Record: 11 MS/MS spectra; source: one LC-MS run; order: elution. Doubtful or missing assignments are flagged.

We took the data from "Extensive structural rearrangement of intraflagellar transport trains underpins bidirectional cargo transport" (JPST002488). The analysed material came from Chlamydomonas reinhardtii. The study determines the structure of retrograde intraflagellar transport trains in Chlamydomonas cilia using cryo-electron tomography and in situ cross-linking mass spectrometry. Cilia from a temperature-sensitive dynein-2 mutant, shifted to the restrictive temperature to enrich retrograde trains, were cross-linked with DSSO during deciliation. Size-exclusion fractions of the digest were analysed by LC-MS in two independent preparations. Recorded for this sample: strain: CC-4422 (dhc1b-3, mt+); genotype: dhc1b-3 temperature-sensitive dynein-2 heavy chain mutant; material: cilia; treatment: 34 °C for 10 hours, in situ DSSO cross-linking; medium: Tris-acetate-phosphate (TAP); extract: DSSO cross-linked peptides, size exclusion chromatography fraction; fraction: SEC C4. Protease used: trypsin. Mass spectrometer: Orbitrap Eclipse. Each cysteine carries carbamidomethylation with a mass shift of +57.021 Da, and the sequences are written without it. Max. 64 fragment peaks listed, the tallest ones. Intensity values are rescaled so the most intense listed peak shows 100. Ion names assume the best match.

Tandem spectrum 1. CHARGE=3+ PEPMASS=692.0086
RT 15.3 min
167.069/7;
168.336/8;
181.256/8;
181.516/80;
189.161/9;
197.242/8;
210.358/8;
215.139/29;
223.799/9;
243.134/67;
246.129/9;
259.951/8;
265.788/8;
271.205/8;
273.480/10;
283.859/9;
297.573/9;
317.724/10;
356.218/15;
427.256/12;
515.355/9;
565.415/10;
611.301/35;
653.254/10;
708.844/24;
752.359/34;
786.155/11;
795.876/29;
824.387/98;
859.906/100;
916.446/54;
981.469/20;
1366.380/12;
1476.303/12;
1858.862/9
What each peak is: 708.844 [y16^2], 752.359 [y17^2 +S], 795.876 [y18^2 +S], 824.387 [y19^2 +G], 859.906 [y20^2 +A], 916.446 [y21^2 +L], 611.301 [y21^3], 243.134 [b2 +LE], 356.218 [b3 +L], 427.256 [b4 +A], 215.139 [a2]
Possible peptides:
  LELAGSSGGAEDEGKGGKGAGAR, probability 90%
Bonds covered: 6 of 22; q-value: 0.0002; Taxon: Chlamydomonas reinhardtii; Neutral mass: 2073.004 Da

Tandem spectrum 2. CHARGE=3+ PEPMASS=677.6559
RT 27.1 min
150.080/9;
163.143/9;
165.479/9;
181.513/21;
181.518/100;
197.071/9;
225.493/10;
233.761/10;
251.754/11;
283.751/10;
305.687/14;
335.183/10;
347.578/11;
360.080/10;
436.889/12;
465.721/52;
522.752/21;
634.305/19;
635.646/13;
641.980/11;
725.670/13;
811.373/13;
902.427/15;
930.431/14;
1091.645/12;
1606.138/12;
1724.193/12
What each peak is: 930.431 [b9], 465.721 [b9^2], 522.752 [b11^2 +GG]
Possible peptides:
  RSPFEAQGGGGGAGEGGGGGGRR, probability 60%
  something else, probability 40%
Neutral mass: 2029.946 Da

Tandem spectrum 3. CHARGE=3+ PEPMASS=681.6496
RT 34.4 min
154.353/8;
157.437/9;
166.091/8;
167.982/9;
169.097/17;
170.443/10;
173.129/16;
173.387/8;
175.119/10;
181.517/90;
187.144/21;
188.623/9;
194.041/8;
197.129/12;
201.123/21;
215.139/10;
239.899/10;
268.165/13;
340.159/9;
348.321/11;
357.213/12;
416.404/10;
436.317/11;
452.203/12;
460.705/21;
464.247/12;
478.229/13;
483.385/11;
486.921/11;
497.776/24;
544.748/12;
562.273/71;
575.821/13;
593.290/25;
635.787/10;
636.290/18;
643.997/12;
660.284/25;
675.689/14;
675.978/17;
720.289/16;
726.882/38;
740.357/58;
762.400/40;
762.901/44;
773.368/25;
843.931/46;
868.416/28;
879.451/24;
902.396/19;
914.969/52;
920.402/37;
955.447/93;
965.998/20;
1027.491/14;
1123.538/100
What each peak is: 175.119 [y1 +R], 464.247 [y4 +TTS], 593.290 [y5 +E], 740.357 [y6 +F], 868.416 [y7 +Q], 955.447 [y8 +S], 478.229 [y8^2], 1123.538 [y10 +PA], 562.273 [y10^2], 635.787 [y11^2 +M(ox)], 201.123 [b2 +VT], 660.284 [b6], 773.368 [b7 +I], 920.402 [b8 +M(ox)], 902.396 [b8-H2O], 173.129 [a2], 675.978 [prec-NH3^3], 169.097 [int. PA]
Possible peptides:
  VTETNDIM(ox)PASQFETTSR, probability 99%
Bonds covered: 10 of 17; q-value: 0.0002; Neutral mass: 2041.927 Da

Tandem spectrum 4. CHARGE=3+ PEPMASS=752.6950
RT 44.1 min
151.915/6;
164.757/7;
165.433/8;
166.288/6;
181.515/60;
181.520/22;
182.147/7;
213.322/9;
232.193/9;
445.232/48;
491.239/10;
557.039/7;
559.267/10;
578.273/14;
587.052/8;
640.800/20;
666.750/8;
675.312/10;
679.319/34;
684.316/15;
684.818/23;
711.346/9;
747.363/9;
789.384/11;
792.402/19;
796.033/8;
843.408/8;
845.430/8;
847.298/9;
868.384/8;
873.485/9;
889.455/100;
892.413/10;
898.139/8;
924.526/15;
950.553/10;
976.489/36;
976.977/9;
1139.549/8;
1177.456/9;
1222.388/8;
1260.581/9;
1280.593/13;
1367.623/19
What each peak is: 491.239 [y5], 578.273 [y6 +S], 679.319 [y7 +T], 792.402 [y8 +L], 889.455 [y9 +P], 445.232 [y9^2], 976.489 [y10 +S], 1139.549 [y11 +Y], 711.346 [y15^2], 892.413 [b9], 559.267 [b12^2 +PGA], 1280.593 [b13 +Y], 640.800 [b13^2], 1367.623 [b14 +S], 684.316 [b14^2], 789.384 [b16^2 +PL], 675.312 [b14-H2O^2], 684.818 [b14^2 iso1]
Possible peptides:
  GPEETAHLGPGAYSPLTSMGGAR, probability 90%
Bonds covered: 9 of 22; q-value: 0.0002; Taxon: Chlamydomonas reinhardtii; Neutral mass: 2255.063 Da

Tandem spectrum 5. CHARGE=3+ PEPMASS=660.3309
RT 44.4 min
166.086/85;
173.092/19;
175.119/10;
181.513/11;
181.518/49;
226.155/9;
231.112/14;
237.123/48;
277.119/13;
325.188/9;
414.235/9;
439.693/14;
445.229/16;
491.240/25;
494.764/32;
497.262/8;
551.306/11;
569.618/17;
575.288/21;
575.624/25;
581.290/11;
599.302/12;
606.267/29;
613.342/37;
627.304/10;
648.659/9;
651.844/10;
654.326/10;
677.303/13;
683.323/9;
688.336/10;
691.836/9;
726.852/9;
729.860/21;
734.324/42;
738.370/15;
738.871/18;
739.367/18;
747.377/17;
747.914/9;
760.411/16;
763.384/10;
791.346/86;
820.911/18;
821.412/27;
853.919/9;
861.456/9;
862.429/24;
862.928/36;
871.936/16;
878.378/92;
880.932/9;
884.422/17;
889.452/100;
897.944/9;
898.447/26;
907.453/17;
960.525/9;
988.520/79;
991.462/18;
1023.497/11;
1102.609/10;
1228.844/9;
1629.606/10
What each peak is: 175.119 [y1 +R], 491.240 [y4 +GCV], 606.267 [y5 +D], 677.303 [y6 +A], 734.324 [y7 +G], 791.346 [y8 +G], 878.378 [y9 +S], 439.693 [y9^2], 991.462 [y10 +L], 613.342 [b6], 760.411 [b7 +F], 889.452 [b8 +E], 445.229 [b8^2], 988.520 [b9 +V], 494.764 [b9^2], 551.306 [b10^2 +L], 651.844 [b13^2 +SGG], 861.456 [a8], 960.525 [a9], 654.326 [prec-H2O^3], 277.119 [int. FE]
Possible peptides:
  RTQAGVFEVLSGGADGCVR, probability 99%
Bonds covered: 11 of 18; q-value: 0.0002; Taxon: Chlamydomonas reinhardtii; Neutral mass: 1977.971 Da

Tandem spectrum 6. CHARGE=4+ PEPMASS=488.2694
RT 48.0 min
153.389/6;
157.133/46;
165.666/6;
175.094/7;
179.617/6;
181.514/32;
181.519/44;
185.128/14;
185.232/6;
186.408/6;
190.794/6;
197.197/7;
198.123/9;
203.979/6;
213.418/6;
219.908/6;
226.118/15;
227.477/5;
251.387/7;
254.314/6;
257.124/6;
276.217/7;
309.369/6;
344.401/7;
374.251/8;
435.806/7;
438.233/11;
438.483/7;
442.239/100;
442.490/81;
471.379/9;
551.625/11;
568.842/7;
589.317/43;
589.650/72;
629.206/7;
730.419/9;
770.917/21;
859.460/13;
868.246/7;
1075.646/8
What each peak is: 374.251 [y3 +KAR], 730.419 [y6 +QLD], 859.460 [y7 +E], 770.917 [y13^2], 589.317 [y15^3 +PQ], 442.239 [y15^4], 185.128 [b2 +AI], 157.133 [a2], 442.490 [y15^4 iso1], 589.650 [y15^3 iso1]
Possible peptides:
  AIPQFNLGHLEQLDKAR, probability 90%
Bonds covered: 5 of 16; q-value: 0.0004; Taxon: Chlamydomonas reinhardtii; Neutral mass: 1949.048 Da

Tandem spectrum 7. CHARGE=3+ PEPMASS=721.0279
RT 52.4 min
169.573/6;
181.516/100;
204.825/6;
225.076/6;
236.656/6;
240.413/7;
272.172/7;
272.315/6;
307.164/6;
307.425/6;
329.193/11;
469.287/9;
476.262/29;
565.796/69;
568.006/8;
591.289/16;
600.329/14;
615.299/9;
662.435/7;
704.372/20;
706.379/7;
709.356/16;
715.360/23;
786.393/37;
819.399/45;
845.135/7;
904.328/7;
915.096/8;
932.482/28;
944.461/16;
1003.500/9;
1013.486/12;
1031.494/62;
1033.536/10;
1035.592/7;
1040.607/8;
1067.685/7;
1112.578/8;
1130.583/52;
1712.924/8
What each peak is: 272.172 [y2 +PR], 329.193 [y3 +G], 476.262 [y4 +F], 591.289 [y5 +D], 704.372 [y6 +I], 819.399 [y7 +D], 932.482 [y8 +L], 1033.536 [y9 +T], 1130.583 [y10 +P], 565.796 [y10^2], 469.287 [b4], 600.329 [b5 +M], 786.393 [b7 +GE], 944.461 [b9 +TG], 1031.494 [b10 +S], 615.299 [b12^2 +PT], 1112.578 [y10-H2O], 1013.486 [b10-H2O], 1003.500 [a10]
Possible peptides:
  RLAQMGETGSPTLDIDFGPR, probability 99%
Bonds covered: 13 of 19; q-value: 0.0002; Taxon: Chlamydomonas reinhardtii; Neutral mass: 2160.062 Da

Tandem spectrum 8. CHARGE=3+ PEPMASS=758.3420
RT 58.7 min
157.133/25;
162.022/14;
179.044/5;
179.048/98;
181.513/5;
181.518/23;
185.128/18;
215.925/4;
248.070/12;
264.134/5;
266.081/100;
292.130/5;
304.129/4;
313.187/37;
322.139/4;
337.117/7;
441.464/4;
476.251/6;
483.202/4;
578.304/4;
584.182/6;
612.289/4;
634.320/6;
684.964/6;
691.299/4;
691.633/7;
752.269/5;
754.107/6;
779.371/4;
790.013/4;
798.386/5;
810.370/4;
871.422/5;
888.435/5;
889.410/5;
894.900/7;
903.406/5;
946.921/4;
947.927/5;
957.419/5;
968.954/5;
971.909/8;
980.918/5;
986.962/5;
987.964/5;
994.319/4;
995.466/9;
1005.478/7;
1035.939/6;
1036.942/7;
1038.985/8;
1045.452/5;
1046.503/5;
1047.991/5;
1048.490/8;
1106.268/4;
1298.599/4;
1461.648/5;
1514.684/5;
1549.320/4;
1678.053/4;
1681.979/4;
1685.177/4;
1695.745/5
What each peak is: 179.048 [y1 +C], 266.081 [y2 +S], 337.117 [y3 +A], 584.182 [y5 +CS], 752.269 [y7 +PA], 980.918 [y17^2], 185.128 [b2 +AI], 313.187 [b3 +Q], 476.251 [b4 +Y], 634.320 [b6 +GT], 968.954 [b17^2], 1047.991 [b19^2 +AS], 248.070 [y2-H2O], 971.909 [y17-H2O^2], 1035.939 [y18-H2O^2], 779.371 [b7-H2O], 995.466 [b18-H2O^2], 1038.985 [b19-H2O^2], 157.133 [a2], 264.134 [int. QY-CO], 292.130 [int. QY], 304.129 [int. YGT-H2O], 322.139 [int. YGT], 1048.490 [b19^2 iso1]
Possible peptides:
  AIQYGTYINNVHFPACSASC, probability 90%
Bonds covered: 9 of 19; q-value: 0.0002; Taxon: Chlamydomonas reinhardtii; Neutral mass: 2272.004 Da

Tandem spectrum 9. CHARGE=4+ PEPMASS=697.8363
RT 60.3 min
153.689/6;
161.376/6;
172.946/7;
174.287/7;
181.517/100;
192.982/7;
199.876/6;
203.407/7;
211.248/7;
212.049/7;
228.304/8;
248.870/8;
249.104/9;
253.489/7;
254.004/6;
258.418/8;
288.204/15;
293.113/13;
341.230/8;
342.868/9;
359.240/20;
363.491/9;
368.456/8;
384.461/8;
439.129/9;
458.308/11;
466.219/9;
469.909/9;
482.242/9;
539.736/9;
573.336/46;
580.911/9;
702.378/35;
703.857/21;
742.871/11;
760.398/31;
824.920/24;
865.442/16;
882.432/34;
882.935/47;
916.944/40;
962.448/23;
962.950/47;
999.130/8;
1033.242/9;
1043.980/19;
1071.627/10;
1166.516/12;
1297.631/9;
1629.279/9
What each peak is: 288.204 [y2 +LR], 359.240 [y3 +A], 458.308 [y4 +V], 573.336 [y5 +D], 702.378 [y6 +E], 865.442 [y7 +Y], 703.857 [b11^2], 760.398 [b12^2 +L], 824.920 [b13^2 +E], 882.432 [b14^2 +D], 962.448 [b15^2 +C], 1043.980 [b16^2 +Y], 341.230 [y3-H2O], 439.129 [int. DCY], 882.935 [b14^2 iso1], 962.950 [b15^2 iso1]
Possible peptides:
  TFRLEETRFPELEDCYEDVALR, probability 90%
Bonds covered: 10 of 21; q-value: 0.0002; Taxon: Chlamydomonas reinhardtii; Neutral mass: 2787.316 Da

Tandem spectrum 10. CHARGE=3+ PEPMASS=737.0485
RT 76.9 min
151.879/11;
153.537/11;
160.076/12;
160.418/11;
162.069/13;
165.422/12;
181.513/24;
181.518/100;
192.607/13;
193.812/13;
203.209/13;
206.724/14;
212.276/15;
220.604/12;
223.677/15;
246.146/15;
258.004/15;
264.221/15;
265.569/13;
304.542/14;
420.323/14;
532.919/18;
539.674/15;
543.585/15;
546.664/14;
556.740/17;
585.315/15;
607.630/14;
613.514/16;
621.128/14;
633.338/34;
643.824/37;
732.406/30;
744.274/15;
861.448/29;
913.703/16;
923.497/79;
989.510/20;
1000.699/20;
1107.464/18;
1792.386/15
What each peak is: 633.338 [y5], 732.406 [y6 +V], 861.448 [y7 +E], 989.510 [y8 +Q], 643.824 [y11^2 +PEA], 923.497 [b7]
Possible peptides:
  IRIEYTFPEAQEVMDLVR, probability 90%
Bonds covered: 5 of 17; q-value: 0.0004; Neutral mass: 2208.124 Da

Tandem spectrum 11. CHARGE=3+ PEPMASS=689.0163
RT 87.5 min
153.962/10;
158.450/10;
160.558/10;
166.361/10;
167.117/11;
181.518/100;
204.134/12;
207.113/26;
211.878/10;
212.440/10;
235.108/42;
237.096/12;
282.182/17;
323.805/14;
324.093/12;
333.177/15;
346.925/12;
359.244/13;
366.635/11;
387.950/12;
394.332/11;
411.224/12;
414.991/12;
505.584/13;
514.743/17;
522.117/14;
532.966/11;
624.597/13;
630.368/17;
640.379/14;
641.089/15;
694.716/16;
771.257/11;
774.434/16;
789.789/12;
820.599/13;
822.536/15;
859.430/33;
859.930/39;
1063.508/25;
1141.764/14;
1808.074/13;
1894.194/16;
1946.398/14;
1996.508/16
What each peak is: 204.134 [y2 +GK], 333.177 [y3 +E], 774.434 [y7], 1063.508 [y9 +CE], 859.430 [y15^2], 235.108 [b2 +SF], 207.113 [a2], 282.182 [int. LPA], 411.224 [int. PALE], 859.930 [y15^2 iso1]
Possible peptides:
  SFLPALELMCETQLVEGK, probability 90%
Bonds covered: 6 of 17; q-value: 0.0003; Neutral mass: 2064.027 Da